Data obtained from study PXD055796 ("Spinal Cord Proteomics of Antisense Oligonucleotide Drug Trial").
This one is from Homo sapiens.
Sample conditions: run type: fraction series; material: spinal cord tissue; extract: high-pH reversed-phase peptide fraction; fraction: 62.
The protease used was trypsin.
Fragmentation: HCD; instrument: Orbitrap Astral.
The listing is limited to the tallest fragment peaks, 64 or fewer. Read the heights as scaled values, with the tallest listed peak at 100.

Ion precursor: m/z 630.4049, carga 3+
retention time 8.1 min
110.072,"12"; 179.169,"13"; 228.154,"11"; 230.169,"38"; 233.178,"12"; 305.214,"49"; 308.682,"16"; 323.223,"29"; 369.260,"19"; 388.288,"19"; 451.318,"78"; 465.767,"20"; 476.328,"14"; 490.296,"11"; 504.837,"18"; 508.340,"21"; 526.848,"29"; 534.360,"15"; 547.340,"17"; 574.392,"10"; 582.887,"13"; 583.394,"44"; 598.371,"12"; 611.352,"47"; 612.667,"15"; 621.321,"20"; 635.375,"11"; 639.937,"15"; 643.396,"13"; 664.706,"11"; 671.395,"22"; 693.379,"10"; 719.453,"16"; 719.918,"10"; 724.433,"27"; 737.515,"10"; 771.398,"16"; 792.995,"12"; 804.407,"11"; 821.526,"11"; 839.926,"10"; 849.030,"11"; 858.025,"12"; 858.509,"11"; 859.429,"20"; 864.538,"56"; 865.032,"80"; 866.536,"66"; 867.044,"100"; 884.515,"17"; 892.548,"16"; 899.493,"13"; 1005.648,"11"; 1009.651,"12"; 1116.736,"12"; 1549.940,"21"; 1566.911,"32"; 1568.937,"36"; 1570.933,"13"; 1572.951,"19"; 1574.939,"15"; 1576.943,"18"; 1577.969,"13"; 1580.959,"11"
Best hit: [TMTpro]-K[TMTpro]LTTLLC[Carbamidomethyl]K[TMTpro]
Match probability: 0.99
Not ruled out: none in contention
Calculated mass: 1888.2001 Da | Bond coverage: 6 of 7 | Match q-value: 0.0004 | Species: Homo sapiens | Measured neutral mass: 1888.193 Da
Labelled peaks:
intact tag: 305.21
b1++: 369.26
y1: 451.32
b3++: 476.33
b4++: 526.85
b5-H2O++: 574.39
b5++: 583.39
y2: 611.35
b6++: 639.94
y3: 724.43
b1: 737.52